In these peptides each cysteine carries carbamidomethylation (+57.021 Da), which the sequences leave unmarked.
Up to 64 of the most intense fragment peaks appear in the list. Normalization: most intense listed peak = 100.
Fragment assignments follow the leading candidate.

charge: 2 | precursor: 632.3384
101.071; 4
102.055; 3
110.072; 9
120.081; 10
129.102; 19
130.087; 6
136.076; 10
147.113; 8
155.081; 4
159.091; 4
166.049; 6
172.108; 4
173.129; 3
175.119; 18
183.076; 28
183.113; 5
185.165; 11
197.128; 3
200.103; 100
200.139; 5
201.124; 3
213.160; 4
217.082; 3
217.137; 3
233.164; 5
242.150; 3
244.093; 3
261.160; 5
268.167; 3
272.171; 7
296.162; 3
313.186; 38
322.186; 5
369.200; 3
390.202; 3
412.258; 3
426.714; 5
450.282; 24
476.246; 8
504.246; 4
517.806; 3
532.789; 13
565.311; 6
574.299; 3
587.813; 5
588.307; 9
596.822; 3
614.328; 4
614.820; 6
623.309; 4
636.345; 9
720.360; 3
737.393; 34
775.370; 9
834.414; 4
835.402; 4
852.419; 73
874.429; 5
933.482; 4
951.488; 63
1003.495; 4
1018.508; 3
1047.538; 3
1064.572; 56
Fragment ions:
175.119 → y1 +R
322.186 → y2 +F
450.282 → y3 +K
565.311 → y4 +D
636.345 → y5 +A
737.393 → y6 +T
369.200 → y6²⁺
852.419 → y7 +D
426.714 → y7²⁺
951.488 → y8 +V
476.246 → y8²⁺
1064.572 → y9 +L
532.789 → y9²⁺
596.822 → y10²⁺ +Q
200.103 → b2 +AQ
313.186 → b3 +L
412.258 → b4 +V
720.360 → y6-NH3
834.414 → y7-H2O
933.482 → y8-H2O
1047.538 → y9-NH3
587.813 → y10-H2O²⁺
588.307 → y10-NH3²⁺
183.076 → b2-NH3
296.162 → b3-NH3
172.108 → a2
185.165 → int LV-CO
213.160 → int LV
217.082 → int DT
242.150 → int QL
101.071 → imm. Q
120.081 → imm. F
Suggested sequence: AQLVDTADKFR (prob. 0.99)
Modifications: none; Chemical formula: C55H90N16O18; Mass error: +0.3 ppm; Intensity explained: 77%; Cleavages seen: 10 of 10; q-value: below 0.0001; Protein's organism: Mus musculus; Residues the ladder does not order: none

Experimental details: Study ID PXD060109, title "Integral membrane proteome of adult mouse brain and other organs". Derived from Mus musculus. The proteins had been digested by trypsin.